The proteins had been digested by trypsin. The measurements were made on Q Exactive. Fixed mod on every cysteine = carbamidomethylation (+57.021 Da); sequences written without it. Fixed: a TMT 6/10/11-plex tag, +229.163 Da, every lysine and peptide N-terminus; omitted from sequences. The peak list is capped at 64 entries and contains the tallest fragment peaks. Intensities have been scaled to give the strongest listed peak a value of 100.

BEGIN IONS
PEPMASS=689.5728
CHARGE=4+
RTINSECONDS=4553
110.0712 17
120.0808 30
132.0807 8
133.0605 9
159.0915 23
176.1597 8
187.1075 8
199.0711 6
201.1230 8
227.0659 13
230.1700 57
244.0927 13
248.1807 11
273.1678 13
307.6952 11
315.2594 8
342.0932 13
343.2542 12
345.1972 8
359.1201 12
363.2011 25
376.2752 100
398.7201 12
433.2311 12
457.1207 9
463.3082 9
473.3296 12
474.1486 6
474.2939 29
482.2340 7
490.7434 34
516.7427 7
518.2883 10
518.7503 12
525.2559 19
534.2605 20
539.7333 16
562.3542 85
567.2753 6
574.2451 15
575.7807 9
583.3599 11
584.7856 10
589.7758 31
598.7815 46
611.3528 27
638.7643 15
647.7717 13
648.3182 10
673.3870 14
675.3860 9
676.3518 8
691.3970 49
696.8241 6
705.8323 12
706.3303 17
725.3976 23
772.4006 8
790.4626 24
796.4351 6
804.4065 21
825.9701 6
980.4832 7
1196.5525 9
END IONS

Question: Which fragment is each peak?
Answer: y1 +K (376.2752); y2 +W (562.3542); y3 +E (691.3970); y4 +V (790.4626); b1 +L (343.2542); b2 +M (474.2939); b3 +H (611.3528); b4 +N (725.3976); b4++ (363.2011); b5 +A (796.4351); b5++ (398.7201); b7++ +S[Phospho]D (539.7333); b9++ +SE (647.7717); y2-NH3++ (273.1678); y3-H2O (673.3870); b6-H3PO4++ (433.2311); b7-H3PO4 (980.4832); b7-H3PO4++ (490.7434); b8-H3PO4++ (534.2605); b8-H2O++ (574.2451); b9-H3PO4 (1196.5525); b9-H3PO4++ (598.7815); b9-H2O++ (638.7643); b10-H3PO4++ (648.3182); b11-H3PO4++ (705.8323); a1 (315.2594); a3 (583.3599); internal DQ (244.0927); internal DQD (359.1201); internal DQDD (474.1486); imm. H (110.0712); imm. W (159.0915); cleaved tag (230.1700); b11-H3PO4++ 13C (706.3303)

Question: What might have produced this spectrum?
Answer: LMHNAS[Phospho]DSEVDQDDVVEWK
Assignment confidence: 99%

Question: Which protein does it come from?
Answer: Activity-dependent neuroprotector homeobox protein (ADNP, Q9H2P0), residues 948 to 966.

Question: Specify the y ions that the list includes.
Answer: y1, y2, y3 and y4.